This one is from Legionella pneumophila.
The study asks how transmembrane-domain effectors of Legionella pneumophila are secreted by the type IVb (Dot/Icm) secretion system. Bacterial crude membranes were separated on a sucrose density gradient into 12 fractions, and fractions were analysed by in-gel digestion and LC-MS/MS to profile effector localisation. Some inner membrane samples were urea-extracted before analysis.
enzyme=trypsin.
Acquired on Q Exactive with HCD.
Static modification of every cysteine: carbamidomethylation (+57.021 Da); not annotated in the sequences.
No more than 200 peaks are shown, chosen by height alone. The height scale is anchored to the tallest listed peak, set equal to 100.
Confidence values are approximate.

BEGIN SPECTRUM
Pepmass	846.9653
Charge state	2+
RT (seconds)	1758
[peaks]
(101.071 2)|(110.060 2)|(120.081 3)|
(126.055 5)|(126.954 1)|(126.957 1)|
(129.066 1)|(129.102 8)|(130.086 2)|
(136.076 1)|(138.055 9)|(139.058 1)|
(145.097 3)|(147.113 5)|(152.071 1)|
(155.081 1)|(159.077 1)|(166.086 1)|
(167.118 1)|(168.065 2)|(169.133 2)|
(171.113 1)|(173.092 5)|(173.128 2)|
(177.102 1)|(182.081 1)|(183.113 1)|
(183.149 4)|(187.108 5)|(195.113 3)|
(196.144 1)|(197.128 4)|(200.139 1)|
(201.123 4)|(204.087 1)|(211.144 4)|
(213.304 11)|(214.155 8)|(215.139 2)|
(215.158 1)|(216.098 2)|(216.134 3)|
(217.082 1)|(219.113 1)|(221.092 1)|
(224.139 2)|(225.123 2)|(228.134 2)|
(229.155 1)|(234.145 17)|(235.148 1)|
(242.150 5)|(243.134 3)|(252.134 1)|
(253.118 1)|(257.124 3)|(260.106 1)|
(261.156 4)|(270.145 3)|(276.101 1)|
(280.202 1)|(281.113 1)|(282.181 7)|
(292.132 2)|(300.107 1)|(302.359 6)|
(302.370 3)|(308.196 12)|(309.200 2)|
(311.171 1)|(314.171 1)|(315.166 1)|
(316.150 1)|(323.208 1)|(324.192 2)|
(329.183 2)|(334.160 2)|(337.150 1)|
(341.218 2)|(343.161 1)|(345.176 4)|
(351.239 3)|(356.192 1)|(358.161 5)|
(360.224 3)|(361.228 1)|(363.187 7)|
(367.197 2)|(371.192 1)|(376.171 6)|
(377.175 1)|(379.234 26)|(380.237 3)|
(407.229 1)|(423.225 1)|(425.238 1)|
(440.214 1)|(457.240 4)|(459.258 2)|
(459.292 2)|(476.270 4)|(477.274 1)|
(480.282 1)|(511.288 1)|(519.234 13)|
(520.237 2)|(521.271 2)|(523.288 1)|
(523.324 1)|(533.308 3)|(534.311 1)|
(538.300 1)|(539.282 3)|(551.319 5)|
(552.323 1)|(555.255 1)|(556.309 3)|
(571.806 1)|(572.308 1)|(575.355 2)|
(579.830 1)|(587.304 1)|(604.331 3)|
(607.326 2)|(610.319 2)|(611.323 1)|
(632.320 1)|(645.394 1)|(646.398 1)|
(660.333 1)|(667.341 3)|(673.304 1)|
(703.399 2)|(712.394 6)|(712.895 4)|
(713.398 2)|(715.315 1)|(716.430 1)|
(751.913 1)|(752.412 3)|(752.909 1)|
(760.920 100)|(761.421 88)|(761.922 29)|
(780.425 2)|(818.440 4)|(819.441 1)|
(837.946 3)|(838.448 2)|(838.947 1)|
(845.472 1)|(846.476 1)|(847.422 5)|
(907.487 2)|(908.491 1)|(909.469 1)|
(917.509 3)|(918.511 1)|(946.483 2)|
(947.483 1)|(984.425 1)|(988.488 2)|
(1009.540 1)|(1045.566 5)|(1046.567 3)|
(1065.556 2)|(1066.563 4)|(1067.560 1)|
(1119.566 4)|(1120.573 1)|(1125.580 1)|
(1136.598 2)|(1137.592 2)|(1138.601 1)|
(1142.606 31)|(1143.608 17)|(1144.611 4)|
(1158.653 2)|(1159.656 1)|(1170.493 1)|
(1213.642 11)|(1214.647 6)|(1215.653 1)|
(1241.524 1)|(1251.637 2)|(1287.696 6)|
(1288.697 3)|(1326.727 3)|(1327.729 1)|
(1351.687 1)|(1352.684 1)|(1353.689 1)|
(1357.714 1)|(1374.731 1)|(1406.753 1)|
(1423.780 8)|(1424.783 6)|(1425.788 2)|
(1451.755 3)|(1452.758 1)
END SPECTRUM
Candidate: TAPPIAPVNEVQIESK, probability 99%
Modifications: none | Precursor error: +3.9 ppm | Share of listed intensity explained: 68% | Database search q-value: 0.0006 | Source protein: LigA, interaptin (lpg0693, Q5ZXN8) | Position in protein: 1379-1394 | Organism: Legionella pneumophila | Order taken from the database: T1-A2, P7-V8, N9-E10
Annotation:
* 101.071 = immonium Q
* 129.102 = y1-H2O
* 130.086 = y1-NH3
* 145.097 = a2
* 147.113 = y1
* 155.081 = b2-H2O
* 167.118 = PP-CO internal
* 169.133 = PV-CO internal
* 173.092 = b2
* 183.149 = PI-CO internal
* 195.113 = PP internal
* 197.128 = PV internal
* 200.139 = VQ-CO internal
* 211.144 = PI internal
* 215.139 = IE-CO internal
* 216.134 = y2-H2O
* 217.082 = ES internal
* 225.123 = IE-H2O internal
* 228.134 = VQ internal
* 234.145 = y2
* 235.148 = y2 13C
* 242.150 = a3
* 243.134 = IE internal
* 252.134 = b3-H2O
* 270.145 = b3
* 282.181 = PIA internal
* 308.196 = PPI internal
* 309.200 = PPI internal 13C
* 311.171 = PVN internal
* 343.161 = VNE internal
* 345.176 = y3-H2O
* 363.187 = y3
* 367.197 = b4
* 371.192 = QIE internal
* 379.234 = APPI internal
* 380.237 = APPI internal 13C
* 440.214 = PVNE internal
* 476.270 = y4
* 477.274 = y4 13C
* 480.282 = b5
* 523.324 = a6
* 533.308 = b6-H2O
* 534.311 = b6-H2O 13C
* 539.282 = PVNEV internal
* 551.319 = b6
* 552.323 = b6 13C
* 571.806 = y10++
* 572.308 = y10++ 13C
* 575.355 = PPIAPV internal
* 587.304 = y5-NH3
* 604.331 = y5
* 607.326 = y11++
* 667.341 = PVNEVQ internal
* 703.399 = y6
* 712.394 = y13++
* 712.895 = y13++ 13C
* 713.398 = y13++ 13C2
* 751.913 = y14-H2O++
* 752.412 = y14-NH3++
* 752.909 = y14-NH3++ 13C
* 760.920 = y14++
* 761.421 = y14++ 13C
* 761.922 = y14++ 13C2
* 946.483 = y8
* 947.483 = y8 13C
* 1125.580 = y10-NH3
* 1142.606 = y10
* 1143.608 = y10 13C
* 1144.611 = y10 13C2
* 1213.642 = y11
* 1214.647 = y11 13C
* 1215.653 = y11 13C2
* 1326.727 = y12
* 1327.729 = y12 13C
* 1406.753 = y13-NH3
* 1423.780 = y13
* 1424.783 = y13 13C
* 1425.788 = y13 13C2
Looks chimeric with: QIVTNAGYEASVVVNK, charge 2, m/z 846.45; its peaks: y2 261.156, b3 341.218, y3 360.224, y4 459.292, b5 556.309, y6 645.394, y7 716.430, y8 845.472, y10 1065.556, y11 1136.598, y13 1351.687